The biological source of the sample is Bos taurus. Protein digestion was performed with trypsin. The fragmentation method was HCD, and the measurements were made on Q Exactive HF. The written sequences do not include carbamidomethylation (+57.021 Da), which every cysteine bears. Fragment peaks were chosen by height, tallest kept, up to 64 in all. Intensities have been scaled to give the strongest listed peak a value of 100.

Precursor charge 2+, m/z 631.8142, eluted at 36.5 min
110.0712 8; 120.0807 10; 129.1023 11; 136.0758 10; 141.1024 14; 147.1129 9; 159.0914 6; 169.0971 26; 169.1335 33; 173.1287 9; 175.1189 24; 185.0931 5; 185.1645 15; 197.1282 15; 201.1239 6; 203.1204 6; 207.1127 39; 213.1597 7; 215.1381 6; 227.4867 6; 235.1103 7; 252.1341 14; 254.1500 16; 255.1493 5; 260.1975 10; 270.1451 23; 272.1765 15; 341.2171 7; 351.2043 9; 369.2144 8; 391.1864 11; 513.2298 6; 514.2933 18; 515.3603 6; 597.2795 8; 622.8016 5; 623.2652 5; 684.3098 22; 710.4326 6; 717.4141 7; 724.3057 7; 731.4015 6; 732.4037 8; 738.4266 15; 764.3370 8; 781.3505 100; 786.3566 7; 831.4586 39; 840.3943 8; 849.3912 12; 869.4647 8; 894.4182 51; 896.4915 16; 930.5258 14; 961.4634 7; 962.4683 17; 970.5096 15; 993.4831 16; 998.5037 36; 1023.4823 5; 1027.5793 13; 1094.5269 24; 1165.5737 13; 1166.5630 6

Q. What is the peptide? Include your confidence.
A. PATVLGTMEMGR
Confidence in the match: 99%

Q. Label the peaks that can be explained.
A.
y1	175.1189
y5	623.2652
y6	724.3057
y8	894.4182
y9	993.4831
y10	1094.5269
y11	1165.5737
b2	169.0971
b3	270.1451
b4	369.2144
b3-H2O	252.1341
b4-H2O	351.2043
a2	141.1024
a4	341.2171
prec-H2O++	622.8016

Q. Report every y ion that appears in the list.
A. y1, y5, y6, y8, y9, y10 and y11.

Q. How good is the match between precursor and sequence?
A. From the calculated m/z, 631.8152, an error of -1.6 ppm follows.

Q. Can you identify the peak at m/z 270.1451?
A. At m/z 270.1451: b3, corresponding to the first 3 residues (PAT), charge 1+.